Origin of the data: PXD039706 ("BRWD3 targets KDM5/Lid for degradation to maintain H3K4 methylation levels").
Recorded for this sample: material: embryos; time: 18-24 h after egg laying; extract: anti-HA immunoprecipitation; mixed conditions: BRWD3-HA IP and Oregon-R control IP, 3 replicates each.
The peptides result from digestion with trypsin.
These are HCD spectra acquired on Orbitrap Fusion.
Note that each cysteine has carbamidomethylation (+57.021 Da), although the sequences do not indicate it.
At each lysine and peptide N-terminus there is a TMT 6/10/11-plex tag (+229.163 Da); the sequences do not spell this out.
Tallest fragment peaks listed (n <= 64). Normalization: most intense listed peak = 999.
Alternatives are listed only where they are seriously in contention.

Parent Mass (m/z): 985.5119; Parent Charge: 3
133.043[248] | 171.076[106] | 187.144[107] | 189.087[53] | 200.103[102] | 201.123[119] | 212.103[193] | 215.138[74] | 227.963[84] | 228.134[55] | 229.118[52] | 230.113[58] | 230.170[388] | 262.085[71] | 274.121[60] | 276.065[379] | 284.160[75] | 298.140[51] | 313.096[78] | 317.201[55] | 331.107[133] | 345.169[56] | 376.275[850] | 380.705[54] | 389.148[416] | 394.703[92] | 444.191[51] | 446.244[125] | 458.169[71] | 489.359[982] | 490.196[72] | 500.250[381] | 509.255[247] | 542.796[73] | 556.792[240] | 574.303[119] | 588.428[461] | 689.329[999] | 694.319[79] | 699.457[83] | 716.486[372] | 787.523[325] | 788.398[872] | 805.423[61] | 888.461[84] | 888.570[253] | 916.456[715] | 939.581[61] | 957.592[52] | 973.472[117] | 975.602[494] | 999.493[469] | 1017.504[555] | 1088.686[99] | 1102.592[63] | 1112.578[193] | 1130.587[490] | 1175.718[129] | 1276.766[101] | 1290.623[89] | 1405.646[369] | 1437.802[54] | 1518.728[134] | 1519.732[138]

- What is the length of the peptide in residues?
  Peptide length = 22 residues.

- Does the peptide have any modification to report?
  None.

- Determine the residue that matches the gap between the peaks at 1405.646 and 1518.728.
  A residue mass of 113.084, that of leucine or isoleucine (L/I), matches the observed gap of 113.082.

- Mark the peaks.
  689.329 b4
489.359 y2
788.398 b5
376.275 y1
916.456 b6
1017.504 b7
975.602 y7
1130.587 b8
999.493 b7-H2O
588.428 y3
389.148 internal ICD
230.170 cleaved tag
276.065 internal CD
716.486 y4
1405.646 b10
787.523 y5
888.570 y6
133.043 Imm-C(cam)
1112.578 b8-H2O
212.103 internal QT-H2O
1519.732 b11 iso1
1518.728 b11
1175.718 y9
446.244 b2
201.123 internal SL
574.303 b3
187.144 internal TI-CO
171.076 internal TS-H2O
200.103 internal AQ
1276.766 y10
1088.686 y8
1290.623 b9
888.461 a6
699.457 y4-NH3
215.138 internal TI
490.196 internal TICD
262.085 internal CT
1102.592 a8
274.121 internal IC
230.113 internal QT
228.134 internal VQ
317.201 b1
189.087 internal TS
229.118 internal DL
957.592 y7-H2O

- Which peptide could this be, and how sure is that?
  1. SEQDVQTICDLCTSLSTAQVLK, 99%

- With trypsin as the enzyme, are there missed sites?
  Zero missed sites.

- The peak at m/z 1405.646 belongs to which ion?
  That peak, m/z 1405.646, is b10: the first 10 residues (SEQDVQTICD), charge 1+.